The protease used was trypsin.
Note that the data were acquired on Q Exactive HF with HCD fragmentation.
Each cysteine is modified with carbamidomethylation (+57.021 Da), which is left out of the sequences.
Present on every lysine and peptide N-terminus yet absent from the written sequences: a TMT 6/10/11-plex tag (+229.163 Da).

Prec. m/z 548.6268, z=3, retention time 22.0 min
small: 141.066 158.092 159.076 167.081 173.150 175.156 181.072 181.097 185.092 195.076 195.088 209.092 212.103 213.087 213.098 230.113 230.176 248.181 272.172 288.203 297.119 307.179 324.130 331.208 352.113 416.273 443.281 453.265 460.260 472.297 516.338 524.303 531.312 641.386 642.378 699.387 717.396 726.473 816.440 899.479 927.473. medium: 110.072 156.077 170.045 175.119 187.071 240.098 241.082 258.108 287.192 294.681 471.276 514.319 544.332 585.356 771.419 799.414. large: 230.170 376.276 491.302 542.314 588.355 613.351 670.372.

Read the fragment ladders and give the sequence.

The precursor at m/z 548.6268 with charge 3+ has a neutral mass of 1642.859 Da.

y series, C-terminal residue first, counted from water plus a proton (19.018):
y1 376.276: +357.258 = K(+229.16)
y2 491.302: +115.026 = D
y3 588.355: +97.053 = P
y4 717.396: +129.041 = E
From the last y ion to the intact peptide (MH+): 926.47 = an unresolved gap

b ions: N-terminus first, starting mass one proton (1.007):
b1 287.192: +286.185 = G with the terminal +229.16
b3 471.276: +184.084 = a gap that could be P + S
b4 542.314: +71.038 = A
b5 613.351: +71.037 = A
b6 670.372: +57.021 = G
b7 799.414: +129.042 = E
b8 927.473: +128.059 = Q

So far the sequence reads G[184.084 Da]AAGEQEPDK, with masses in place of the unread parts.

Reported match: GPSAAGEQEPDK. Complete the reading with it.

184.084 Da is PS, whose residues add up to 184.085.
Calculated mass 1642.857 Da; observed 1642.859 Da.

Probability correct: 99%
Explained peaks: 141.066: internal SA-H2O, 159.076: internal SA, 167.081: internal PS-H2O, 185.092: internal PS, 187.071: internal GE, 212.103: internal SAA-H2O, 213.087: internal PD, 230.113: internal SAA, 230.170: whole tag, 240.098: internal EQ-H2O, 258.108: internal EQ, 287.192: b1, 294.681: y3(2+), 376.276: y1, 443.281: a3, 453.265: b3-H2O, 471.276: b3, 491.302: y2, 514.319: a4, 524.303: b4-H2O, 542.314: b4, 585.356: a5, 588.355: y3, 613.351: b5, 642.378: a6, 670.372: b6, 699.387: y4-H2O, 717.396: y4, 771.419: a7, 799.414: b7, 899.479: a8, 927.473: b8